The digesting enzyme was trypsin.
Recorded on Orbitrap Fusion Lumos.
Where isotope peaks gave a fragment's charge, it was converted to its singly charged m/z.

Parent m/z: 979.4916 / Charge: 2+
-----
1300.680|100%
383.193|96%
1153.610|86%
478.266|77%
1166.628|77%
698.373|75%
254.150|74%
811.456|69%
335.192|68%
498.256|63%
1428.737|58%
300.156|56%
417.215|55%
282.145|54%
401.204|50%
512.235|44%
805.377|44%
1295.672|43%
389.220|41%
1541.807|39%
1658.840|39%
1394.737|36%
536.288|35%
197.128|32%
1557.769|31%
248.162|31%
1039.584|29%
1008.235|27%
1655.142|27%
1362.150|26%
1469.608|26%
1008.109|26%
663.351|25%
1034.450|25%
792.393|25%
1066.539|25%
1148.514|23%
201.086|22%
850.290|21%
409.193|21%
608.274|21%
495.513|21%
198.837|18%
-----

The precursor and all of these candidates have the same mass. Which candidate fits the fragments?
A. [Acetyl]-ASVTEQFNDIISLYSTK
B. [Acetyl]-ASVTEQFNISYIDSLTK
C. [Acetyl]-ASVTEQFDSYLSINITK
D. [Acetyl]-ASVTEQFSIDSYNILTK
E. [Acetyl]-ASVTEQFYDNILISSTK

[Acetyl]-ASVTEQFNDIISLYSTK, labeled A. The b and y ion matches total 15 for A, 11 for B, 10 for C, 10 for D and 11 for E.

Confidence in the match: 0.99
Marked peaks: b2 at 201.086 | y2 at 248.162 | b3-H2O at 282.145 | b3 at 300.156 | y3 at 335.192 | b4-H2O at 383.193 | b4 at 401.204 | y4 at 498.256 | b5-H2O at 512.235 | y6 at 698.373 | b7 at 805.377 | y7 at 811.456 | b9 at 1034.450 | y10 at 1153.610 | y11 at 1300.680 | y12 at 1428.737 | y13 at 1557.769 | y14 at 1658.840